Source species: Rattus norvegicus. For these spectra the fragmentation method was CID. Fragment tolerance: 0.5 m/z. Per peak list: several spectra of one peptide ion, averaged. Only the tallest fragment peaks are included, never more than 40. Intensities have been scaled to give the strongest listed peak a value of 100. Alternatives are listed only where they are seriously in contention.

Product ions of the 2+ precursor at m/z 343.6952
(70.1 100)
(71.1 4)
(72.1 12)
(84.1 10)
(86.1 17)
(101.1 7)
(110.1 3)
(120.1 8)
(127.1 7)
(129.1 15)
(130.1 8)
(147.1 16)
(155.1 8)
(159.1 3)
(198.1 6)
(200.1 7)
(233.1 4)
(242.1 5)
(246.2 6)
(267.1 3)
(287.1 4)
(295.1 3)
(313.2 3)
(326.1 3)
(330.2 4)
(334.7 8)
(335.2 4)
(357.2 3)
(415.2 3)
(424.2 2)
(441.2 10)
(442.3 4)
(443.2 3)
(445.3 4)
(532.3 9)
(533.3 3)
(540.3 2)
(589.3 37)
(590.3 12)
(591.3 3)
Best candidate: PGSAQVK
Conf.: 0.99
Molecular formula: C29H51N9O10 | Monoisotopic mass: 685.3759 Da | Cleavages seen: 6 of 6 | Protein: Hemoglobin subunit alpha-1/2 (Hba1, P01946) | Location: 51-57 | Stretches of unproven order: none
Assignments: y6 at 589.3, y1 at 147.1, y1-H2O at 129.1, immonium V at 72.1, y6 iso1 at 590.3, b5 at 441.2, y5 at 532.3, b2 at 155.1, precursor-H2O^2+ at 334.7, a2 at 127.1, y2 at 246.2, b3 at 242.1, y4 at 445.3, b5 iso1 at 442.3, y3-NH3 at 357.2, b4 at 313.2, y5 iso1 at 533.3, b5-NH3 at 424.2, b6 at 540.3